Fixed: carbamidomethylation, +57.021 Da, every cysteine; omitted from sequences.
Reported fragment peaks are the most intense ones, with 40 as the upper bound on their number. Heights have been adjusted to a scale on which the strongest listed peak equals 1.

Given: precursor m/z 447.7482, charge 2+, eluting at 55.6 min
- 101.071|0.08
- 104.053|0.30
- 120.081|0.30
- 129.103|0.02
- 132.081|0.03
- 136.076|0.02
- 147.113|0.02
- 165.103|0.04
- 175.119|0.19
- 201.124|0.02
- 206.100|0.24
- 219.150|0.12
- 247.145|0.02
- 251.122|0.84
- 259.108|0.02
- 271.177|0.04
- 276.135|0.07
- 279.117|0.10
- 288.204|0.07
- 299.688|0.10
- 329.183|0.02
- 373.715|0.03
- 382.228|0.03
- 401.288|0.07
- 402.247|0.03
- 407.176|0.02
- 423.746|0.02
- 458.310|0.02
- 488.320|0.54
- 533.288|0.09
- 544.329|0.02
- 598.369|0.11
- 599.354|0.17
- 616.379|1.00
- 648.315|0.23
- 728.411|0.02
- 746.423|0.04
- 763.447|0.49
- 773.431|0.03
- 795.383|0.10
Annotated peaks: y1 = 175.119; y2 = 288.204; y3 = 401.288; y4 = 488.320; y5 = 616.379; y6 = 763.447; y6++ = 382.228; b2 = 279.117; b3 = 407.176; y2-NH3 = 271.177; y5-H2O = 598.369; y5-NH3 = 599.354; y5-H2O++ = 299.688; y6-NH3 = 746.423; y6-NH3++ = 373.715; a2 = 251.122; int SL = 201.124; int FQ = 276.135; int QSL = 329.183; imm(Q) = 101.071; imm(M) = 104.053; imm(F) = 120.081
Hits: {"MFQSLIR": "high"}
Molecular formula: C40H67N11O10S
Mass error: +2.8 ppm
Bond coverage: 6 of 6
Probable co-eluting peptide: VFDMLNR (2+), giving b2 = 247.145; y3 = 402.247; y4 = 533.288; y5 = 648.315; y6 = 795.383

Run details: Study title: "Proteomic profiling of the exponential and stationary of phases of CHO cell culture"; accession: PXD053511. Taxonomy: Cricetulus griseus. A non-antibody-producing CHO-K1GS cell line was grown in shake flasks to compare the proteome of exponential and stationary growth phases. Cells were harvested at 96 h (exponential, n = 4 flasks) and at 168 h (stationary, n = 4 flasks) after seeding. Recorded for this sample: strain: CHO-K1GS (non-antibody producing); material: cell pellet; medium: CD FortiCHO with 4 mM L-glutamine; treatment: cycloheximide before harvest; dose: 100 µg/ml for 5 min; time: 96 h (exponential phase). Protein cleavage by trypsin. Acquisition details: instrument Orbitrap Eclipse, fragmentation HCD.